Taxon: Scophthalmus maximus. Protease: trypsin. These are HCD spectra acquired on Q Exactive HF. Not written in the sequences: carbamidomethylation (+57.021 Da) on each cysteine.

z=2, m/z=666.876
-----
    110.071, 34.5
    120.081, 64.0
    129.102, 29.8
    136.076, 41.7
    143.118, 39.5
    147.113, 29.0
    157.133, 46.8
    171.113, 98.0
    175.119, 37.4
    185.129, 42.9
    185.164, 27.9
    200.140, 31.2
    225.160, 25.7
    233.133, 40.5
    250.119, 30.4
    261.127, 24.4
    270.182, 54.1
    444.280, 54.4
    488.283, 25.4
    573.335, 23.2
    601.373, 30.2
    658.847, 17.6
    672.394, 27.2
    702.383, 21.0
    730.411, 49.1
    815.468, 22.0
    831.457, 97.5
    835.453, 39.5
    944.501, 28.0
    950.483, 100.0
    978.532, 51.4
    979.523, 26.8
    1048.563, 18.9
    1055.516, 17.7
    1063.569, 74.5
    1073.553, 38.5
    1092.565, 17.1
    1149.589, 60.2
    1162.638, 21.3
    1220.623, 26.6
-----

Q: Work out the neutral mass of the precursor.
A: The calculation (m/z − 1.00728) × 2 returns 1331.737 Da.

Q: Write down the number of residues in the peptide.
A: Its length is 12 residues.

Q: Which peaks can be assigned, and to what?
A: y1 +K (147.113), y4 +PTV (444.280), y6 +VE (672.394), y7 +Y (835.453), y8 +D (950.483), y9 +L (1063.569), y10 +V (1162.638), b2 +VA (171.113), b3 +V (270.182), y1-H2O (129.102), a2 (143.118), Imm-Y (136.076)

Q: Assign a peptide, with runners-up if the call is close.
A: VAVLDYVEPTVK
Match probability: 0.99

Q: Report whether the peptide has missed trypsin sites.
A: No missed cleavages.

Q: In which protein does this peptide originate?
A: Uncharacterized protein (F2P81_013690, A0A6A4SRG4), residues 1259 to 1270 (shared; other genes: 1).